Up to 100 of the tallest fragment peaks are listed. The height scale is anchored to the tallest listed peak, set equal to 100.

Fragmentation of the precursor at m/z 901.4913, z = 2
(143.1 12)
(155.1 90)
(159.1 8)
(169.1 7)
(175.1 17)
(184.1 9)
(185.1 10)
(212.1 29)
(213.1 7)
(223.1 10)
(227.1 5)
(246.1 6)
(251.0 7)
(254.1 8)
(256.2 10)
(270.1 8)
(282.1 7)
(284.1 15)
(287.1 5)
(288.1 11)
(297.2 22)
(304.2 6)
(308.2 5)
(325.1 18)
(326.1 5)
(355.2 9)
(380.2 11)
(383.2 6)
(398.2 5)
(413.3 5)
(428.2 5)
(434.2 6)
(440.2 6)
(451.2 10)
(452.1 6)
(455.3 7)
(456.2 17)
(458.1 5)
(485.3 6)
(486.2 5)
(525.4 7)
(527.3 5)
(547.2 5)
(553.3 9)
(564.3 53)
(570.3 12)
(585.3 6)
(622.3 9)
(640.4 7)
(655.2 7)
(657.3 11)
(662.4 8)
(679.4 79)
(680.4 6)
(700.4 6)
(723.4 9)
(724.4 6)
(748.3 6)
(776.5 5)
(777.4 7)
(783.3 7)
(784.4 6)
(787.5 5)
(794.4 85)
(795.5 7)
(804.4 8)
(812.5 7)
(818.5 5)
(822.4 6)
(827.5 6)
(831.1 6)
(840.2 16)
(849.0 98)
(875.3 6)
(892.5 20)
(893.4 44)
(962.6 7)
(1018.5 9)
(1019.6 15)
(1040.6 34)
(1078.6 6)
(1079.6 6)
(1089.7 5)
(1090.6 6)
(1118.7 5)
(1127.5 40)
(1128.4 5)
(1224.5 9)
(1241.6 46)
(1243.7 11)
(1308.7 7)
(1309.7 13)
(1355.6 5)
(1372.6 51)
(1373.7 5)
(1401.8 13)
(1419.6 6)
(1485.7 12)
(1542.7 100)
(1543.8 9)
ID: SAELPDAVGPIVQLQEK(+8.01), confident
Calculated mass: 1800.9713 Da; Precursor error: -1.8 ppm; Cleavages seen: 9 of 16; Protein's organism: Homo sapiens; Observed mass: 1800.968 Da; Residues the ladder does not order: S1-A2, P5-A7, P10-Q13, L14-Q15
Assigned peaks:
mz,ion
849.0,y16-H2O 2+
155.1,y1
1372.6,b14-H2O
893.4,precursor-NH3 2+
892.5,precursor-H2O 2+
840.2,b9
284.1,y2
1019.6,y9
1401.8,y13
288.1,b3
270.1,b3-H2O
159.1,b2
783.3,b8
962.6,y8
525.4,y4
812.5,a9
383.2,b4-H2O
585.3,a6
1118.7,y10

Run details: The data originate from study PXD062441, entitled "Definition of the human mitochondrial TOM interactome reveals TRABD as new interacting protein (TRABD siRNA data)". Species sampled: Homo sapiens. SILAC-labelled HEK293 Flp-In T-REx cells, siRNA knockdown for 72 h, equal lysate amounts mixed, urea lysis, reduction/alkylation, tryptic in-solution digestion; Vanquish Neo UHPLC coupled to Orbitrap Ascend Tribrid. Sample details: strain: HEK293 Flp-In T-REx; material: whole cell lysate; medium: SILAC DMEM high glucose with 10% dialyzed FBS; time: 72 h after siRNA transfection; silac mix: TRABD siRNA versus non-targeting siRNA. Proteolytic enzyme: trypsin. Instrument: Orbitrap Ascend, HCD. Fragments were measured at unit resolution, so match them within 0.5 m/z.